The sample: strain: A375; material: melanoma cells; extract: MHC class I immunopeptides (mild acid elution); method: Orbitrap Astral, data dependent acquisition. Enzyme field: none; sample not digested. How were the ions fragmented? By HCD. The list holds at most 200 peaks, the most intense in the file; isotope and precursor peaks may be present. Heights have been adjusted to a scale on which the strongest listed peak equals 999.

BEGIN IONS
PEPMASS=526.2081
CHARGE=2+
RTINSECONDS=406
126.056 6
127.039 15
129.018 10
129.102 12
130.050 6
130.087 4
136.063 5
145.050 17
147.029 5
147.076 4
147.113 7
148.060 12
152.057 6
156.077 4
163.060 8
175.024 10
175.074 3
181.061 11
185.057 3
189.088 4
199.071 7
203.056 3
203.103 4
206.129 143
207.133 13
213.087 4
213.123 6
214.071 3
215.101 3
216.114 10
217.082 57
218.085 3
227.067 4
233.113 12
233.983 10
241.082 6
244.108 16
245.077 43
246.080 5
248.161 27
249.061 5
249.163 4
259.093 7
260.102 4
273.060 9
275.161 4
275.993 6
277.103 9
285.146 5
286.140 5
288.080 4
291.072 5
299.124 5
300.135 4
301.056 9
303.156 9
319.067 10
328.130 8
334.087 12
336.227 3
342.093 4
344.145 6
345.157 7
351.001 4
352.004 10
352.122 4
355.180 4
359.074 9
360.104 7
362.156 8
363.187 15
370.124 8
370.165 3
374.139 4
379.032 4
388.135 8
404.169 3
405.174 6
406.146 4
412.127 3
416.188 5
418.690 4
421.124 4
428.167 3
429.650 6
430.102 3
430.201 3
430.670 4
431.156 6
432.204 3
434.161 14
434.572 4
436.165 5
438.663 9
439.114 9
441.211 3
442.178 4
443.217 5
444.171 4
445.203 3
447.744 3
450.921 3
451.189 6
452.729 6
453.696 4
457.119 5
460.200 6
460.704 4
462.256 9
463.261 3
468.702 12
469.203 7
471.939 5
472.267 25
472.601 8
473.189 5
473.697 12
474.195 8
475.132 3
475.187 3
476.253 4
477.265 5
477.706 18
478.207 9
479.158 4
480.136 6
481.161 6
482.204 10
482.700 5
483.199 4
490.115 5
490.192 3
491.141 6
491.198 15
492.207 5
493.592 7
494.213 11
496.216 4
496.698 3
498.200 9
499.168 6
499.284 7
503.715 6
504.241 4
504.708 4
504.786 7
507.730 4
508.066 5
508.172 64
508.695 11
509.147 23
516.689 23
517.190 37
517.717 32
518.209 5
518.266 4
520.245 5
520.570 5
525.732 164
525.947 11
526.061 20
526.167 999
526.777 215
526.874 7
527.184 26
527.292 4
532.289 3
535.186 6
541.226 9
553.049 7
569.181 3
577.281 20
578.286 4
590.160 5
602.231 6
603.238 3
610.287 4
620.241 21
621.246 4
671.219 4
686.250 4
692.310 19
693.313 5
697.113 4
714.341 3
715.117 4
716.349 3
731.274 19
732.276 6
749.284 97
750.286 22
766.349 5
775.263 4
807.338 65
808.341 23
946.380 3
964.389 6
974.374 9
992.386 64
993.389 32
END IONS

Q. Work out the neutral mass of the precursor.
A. With 1.00728 as the proton mass, (m/z − 1.00728) × 2 = 1050.402 Da.

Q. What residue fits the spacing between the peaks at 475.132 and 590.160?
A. Delta = 115.028; match: aspartate (D) (residue mass 115.027).

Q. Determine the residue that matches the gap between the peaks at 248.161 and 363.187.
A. Measured gap 115.026 versus residue mass 115.027: a match to aspartate (D).

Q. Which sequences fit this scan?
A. DEDDDVDTK (prob. 99%)

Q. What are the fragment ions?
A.
- y1 +K, 147.11
- y2 +T, 248.16
- y3 +D, 363.19
- y4 +V, 462.26
- y5 +D, 577.28
- y6 +D, 692.31
- y7 +D, 807.34
- y7++, 404.17
- b2 +DE, 245.08
- b3 +D, 360.10
- b4 +D, 475.13
- b5 +D, 590.16
- y1-H2O, 129.10
- y1-NH3, 130.09
- b2-H2O, 227.07
- b3-H2O, 342.09
- b4-H2O, 457.12
- b6-H2O, 671.22
- a2, 217.08
- a2 13C, 218.09
- b2 13C, 246.08
- y2 13C, 249.16
- y4 13C, 463.26
- y5 13C, 578.29
- y6 13C, 693.31
- y7 13C, 808.34

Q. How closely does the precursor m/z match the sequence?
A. Error in ppm: +2.6 (calculated m/z 526.2067).

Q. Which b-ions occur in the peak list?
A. b2, b3, b4 and b5.

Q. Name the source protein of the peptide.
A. Prothymosin alpha (PTMA, P06454), residues 95 to 103.

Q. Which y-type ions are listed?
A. y1, y2, y3, y4, y5, y6 and y7.